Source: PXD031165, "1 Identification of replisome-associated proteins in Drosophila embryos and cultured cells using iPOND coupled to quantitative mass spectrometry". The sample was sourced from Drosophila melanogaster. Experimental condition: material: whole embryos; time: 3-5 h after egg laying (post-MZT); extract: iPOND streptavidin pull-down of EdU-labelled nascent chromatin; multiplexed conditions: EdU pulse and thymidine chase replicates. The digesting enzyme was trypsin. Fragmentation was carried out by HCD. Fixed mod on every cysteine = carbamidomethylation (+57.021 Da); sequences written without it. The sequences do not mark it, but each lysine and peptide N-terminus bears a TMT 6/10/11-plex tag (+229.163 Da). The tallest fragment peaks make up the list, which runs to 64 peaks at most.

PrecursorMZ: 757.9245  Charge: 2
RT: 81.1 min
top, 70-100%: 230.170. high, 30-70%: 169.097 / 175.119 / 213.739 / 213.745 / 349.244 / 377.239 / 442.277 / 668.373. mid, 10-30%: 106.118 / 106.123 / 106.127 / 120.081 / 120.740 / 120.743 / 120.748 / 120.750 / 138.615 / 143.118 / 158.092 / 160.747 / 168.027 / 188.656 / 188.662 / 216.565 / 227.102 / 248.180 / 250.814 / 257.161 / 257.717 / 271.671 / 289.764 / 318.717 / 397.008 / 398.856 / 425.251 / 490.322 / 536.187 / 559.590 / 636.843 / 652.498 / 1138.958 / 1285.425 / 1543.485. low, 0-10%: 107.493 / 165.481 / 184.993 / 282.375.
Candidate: FILEDPEPAVR
Estimated probability: 99%
Also possible: none
Modifications: only the fixed ones
Chemical formula: C67[13C]4H112N15[15N]O20
Theoretical neutral mass: 1513.8343 Da
Precursor mass error: +0.1 ppm
Share of listed intensity explained: 47%
Backbone bonds with an ion: 5 of 10
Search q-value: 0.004
Source protein: Ubiquitin carboxyl-terminal hydrolase puf (puf, Q9VC56)
Location: 1781-1791
Protein's organism: Drosophila melanogaster
Measured neutral mass: 1513.834 Da
Residues the ladder does not order: L3-D5, P6-E7, P8-V10
Peak annotations: 175.119: y1 | 442.277: y4 | 668.373: y6 | 377.239: b1 | 490.322: b2 | 158.092: y1-17 | 257.161: y2-17 | 425.251: y4-17 | 349.244: a1 | 120.081: F immonium | 230.170: cleaved tag